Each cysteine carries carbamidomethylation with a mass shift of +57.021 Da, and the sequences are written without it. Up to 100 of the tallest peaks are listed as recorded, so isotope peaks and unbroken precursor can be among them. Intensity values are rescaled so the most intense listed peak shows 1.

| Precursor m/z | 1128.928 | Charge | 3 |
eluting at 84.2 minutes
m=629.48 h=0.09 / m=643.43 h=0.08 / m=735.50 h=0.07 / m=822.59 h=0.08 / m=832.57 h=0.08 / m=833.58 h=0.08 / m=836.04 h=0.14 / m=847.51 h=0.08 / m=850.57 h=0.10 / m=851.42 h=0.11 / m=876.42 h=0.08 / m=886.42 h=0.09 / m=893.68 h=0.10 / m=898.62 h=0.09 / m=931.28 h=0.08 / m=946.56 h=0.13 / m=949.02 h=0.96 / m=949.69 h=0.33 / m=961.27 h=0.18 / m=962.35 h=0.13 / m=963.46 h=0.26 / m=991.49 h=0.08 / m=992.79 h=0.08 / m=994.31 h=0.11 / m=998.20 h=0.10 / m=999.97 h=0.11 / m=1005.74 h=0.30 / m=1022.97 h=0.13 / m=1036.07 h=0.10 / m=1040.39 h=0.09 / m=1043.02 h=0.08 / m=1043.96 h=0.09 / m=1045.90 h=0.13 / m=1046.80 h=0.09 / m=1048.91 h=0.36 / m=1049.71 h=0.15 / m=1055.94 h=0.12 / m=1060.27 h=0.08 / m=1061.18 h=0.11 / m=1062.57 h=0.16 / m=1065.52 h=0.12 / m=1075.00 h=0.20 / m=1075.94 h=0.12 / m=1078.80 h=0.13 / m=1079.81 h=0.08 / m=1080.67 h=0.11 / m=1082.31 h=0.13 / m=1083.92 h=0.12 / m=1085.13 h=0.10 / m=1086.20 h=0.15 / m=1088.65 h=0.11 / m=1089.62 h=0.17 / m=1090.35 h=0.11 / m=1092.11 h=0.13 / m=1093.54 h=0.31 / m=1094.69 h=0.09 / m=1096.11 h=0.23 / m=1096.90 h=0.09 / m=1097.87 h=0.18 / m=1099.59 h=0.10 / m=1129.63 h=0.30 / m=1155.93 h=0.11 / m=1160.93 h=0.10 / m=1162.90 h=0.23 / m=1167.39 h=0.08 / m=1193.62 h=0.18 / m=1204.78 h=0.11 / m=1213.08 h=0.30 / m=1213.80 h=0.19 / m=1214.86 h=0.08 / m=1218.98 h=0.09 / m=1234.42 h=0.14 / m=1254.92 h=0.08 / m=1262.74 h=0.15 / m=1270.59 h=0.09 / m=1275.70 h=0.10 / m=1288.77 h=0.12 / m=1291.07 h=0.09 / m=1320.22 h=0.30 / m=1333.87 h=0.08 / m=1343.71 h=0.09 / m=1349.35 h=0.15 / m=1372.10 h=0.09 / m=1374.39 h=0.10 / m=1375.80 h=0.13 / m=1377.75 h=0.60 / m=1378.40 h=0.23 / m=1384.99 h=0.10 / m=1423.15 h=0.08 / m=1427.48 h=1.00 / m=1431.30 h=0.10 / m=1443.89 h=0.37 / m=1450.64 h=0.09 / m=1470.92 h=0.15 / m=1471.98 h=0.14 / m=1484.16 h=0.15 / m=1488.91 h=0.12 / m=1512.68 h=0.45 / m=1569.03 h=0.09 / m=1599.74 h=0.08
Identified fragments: 1427.48 -> y27^2+, 949.02 -> y18^2+, 1377.75 -> y26^2+, 1512.68 -> y29^2+, 1443.89 -> y14, 1048.91 -> y20^2+, 1213.08 -> y23^2+, 1320.22 -> y25^2+, 1005.74 -> y19^2+, 1162.90 -> y22^2+, 1262.74 -> y24^2+, 836.04 -> y16^2+, 1375.80 -> b13, 1288.77 -> b12, 1488.91 -> b14, 1065.52 -> y10, 1160.93 -> b22^2+, 1275.70 -> y12, 1569.03 -> y30^2+, 833.58 -> a8, 876.42 -> y8-17, 822.59 -> y7
Call: FTIGIVDDVTNLSLPEVKPAPITAAEGTVECK
Chance of being right: 0.99
Alternatives: n/a
Molecular formula: C150H246N36O50S
Calculated mass: 3383.7534 Da
Matched intensity: 39%
Bonds covered: 16 of 31
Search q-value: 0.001

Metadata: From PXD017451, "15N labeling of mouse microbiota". Sample conditions: organism: Mus musculus gut microbiota; material: stool; treatment: 15N-labelled diet; mixture: labelled sample plus unlabelled day 0 reference. Cleaved with trypsin. The mass spectrometer used was LTQ Orbitrap Elite, with CID as the fragmentation method. Low-resolution MS/MS; allow 0.5 m/z on fragment masses.